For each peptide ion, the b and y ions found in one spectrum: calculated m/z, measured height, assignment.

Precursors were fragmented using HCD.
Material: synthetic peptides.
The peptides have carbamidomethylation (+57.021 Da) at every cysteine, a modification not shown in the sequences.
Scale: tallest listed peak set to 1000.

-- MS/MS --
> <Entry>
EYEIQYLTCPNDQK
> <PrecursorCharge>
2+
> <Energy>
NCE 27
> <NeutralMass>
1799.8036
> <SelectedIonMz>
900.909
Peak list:
275.171 | 120 <y2>
293.113 | 360 <b2>
390.198 | 100 <y3>
422.156 | 640 <b3>
535.240 | 120 <b4>
601.294 | 930 <y5>
761.325 | 590 <y6>
826.362 | 130 <b6>
862.372 | 860 <y7>
939.446 | 80 <b7>
975.456 | 710 <y8>
1138.520 | 1000 <y9>
1266.578 | 430 <y10>
1379.662 | 180 <y11>
1508.705 | 120 <y12>

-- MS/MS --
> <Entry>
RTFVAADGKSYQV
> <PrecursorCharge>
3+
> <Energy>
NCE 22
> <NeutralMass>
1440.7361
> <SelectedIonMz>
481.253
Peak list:
118.086 | 311 <y1>
246.145 | 22 <y2>
252.650 | 33 <b4++>
288.169 | 200 <b5++>
323.687 | 144 <b6++>
381.201 | 56 <b7++>
405.224 | 244 <b3>
434.214 | 22 <y8++>
504.293 | 778 <b4>
517.275 | 33 <b10++>
575.330 | 1000 <b5>
598.807 | 233 <b11++>
646.367 | 367 <b6>
662.836 | 333 <b12++>
681.357 | 167 <y6>
761.394 | 78 <b7>
796.384 | 244 <y7>
818.416 | 33 <b8>
867.421 | 144 <y8>
938.458 | 44 <y9>

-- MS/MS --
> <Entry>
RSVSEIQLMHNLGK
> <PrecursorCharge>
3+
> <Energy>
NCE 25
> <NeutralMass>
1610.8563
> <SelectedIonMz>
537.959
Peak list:
147.113 | 250 <y1>
336.687 | 125 <b6++>
400.717 | 250 <b7++>
527.297 | 125 <y9++>
559.283 | 1000 <b5>
568.320 | 375 <y5>
648.330 | 250 <b11++>
672.367 | 500 <b6>
699.361 | 500 <y6>
704.872 | 250 <b12++>
733.383 | 250 <b13++>
800.426 | 375 <b7>
812.445 | 500 <y7>
913.510 | 125 <b8>

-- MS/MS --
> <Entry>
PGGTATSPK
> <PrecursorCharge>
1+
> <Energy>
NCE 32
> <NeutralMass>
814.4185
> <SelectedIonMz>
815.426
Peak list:
147.113 | 137 <y1>
155.081 | 96 <b2>
212.103 | 301 <b3>
244.166 | 685 <y2>
313.151 | 562 <b4>
331.198 | 699 <y3>
384.188 | 575 <b5>
432.245 | 644 <y4>
485.235 | 356 <b6>
503.282 | 329 <y5>
572.267 | 1000 <b7>
604.330 | 96 <y6>
661.352 | 288 <y7>
669.320 | 110 <b8>
718.373 | 260 <y8>

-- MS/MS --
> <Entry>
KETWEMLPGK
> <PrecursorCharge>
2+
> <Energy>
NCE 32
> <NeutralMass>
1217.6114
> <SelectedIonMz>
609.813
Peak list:
147.113 | 140 <y1>
204.134 | 150 <y2>
258.145 | 80 <b2>
301.187 | 1000 <y3>
359.193 | 40 <b3>
414.271 | 90 <y4>
545.312 | 70 <y5>
674.354 | 80 <y6>
805.355 | 90 <b6>
860.433 | 60 <y7>
918.439 | 200 <b7>
961.481 | 190 <y8>
1072.513 | 40 <b9>
1090.524 | 120 <y9>

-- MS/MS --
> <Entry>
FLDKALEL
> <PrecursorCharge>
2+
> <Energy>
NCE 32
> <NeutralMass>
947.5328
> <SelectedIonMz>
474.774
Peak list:
132.102 | 720 <y1>
261.160 | 220 <b2>
374.229 | 30 <y3>
376.187 | 90 <b3>
445.266 | 20 <y4>
504.282 | 90 <b4>
573.361 | 100 <y5>
575.319 | 390 <b5>
688.403 | 1000 <b6>
801.472 | 250 <y7>
817.445 | 220 <b7>

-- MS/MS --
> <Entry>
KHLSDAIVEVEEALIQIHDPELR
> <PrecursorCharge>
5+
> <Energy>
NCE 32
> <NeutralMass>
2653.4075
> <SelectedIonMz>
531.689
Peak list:
175.119 | 120 <y1>
266.161 | 30 <b2>
288.203 | 340 <y2>
326.674 | 40 <b6++>
374.208 | 40 <y9+++>
379.245 | 50 <b3>
383.216 | 190 <b7++>
383.696 | 190 <y6++>
407.887 | 10 <b11+++>
411.903 | 30 <y10+++>
417.246 | 10 <y3>
432.751 | 280 <b8++>
440.238 | 170 <y7++>
466.277 | 10 <b4>
497.272 | 790 <b9++>
504.267 | 310 <y8++>
514.298 | 1000 <y4>
546.806 | 270 <b10++>
560.809 | 850 <y9++>
581.304 | 40 <b5>
611.327 | 190 <b11++>
617.351 | 480 <y10++>
629.325 | 240 <y5>
652.341 | 240 <b6>
652.870 | 460 <y11++>
675.849 | 150 <b12++>
711.367 | 50 <b13++>
717.391 | 350 <y12++>
765.425 | 460 <b7>
766.384 | 540 <y6>
781.912 | 120 <y13++>
831.446 | 30 <y14++>
864.494 | 230 <b8>
879.468 | 260 <y7>
993.536 | 330 <b9>
1007.527 | 180 <y8>
1092.605 | 40 <b10>
1120.611 | 50 <y9>
1221.647 | 20 <b11>